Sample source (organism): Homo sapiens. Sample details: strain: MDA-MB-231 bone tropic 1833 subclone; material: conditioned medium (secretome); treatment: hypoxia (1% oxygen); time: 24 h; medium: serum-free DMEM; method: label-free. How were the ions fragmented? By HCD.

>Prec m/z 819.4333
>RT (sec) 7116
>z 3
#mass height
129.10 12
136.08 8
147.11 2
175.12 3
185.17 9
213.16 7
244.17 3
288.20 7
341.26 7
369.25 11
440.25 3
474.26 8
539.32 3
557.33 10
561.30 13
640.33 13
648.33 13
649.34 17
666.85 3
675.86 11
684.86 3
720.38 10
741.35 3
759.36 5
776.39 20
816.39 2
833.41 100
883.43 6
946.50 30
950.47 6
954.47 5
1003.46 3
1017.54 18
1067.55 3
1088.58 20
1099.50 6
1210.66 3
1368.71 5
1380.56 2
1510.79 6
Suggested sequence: LVGVSTPLQGGSNSAAAIGQSSGELR (high, 99%)
Modifications: none; Elemental formula: C102H174N32O38; Monoisotopic mass: 2455.2667 Da; Bond coverage: 14 of 25; Protein match: Beta-1,4-galactosyltransferase 1 (B4GALT1, P15291); Position in protein: 53-78; Neutral mass: 2455.278 Da
What each peak is: y1 (175.12) | y2 (288.20) | y4 (474.26) | y5 (561.30) | y6 (648.33) | y7 (776.39) | y8 (833.41) | y9 (946.50) | y10 (1017.54) | y11 (1088.58) | y20²⁺ (950.47) | b2 (213.16) | b4 (369.25) | b6 (557.33) | b13 (1210.66) | b15 (1368.71) | b17 (1510.79) | y7-NH3 (759.36) | y8-NH3 (816.39) | b6-H2O (539.32) | a2 (185.17) | a4 (341.26) | int TPLQ (440.25)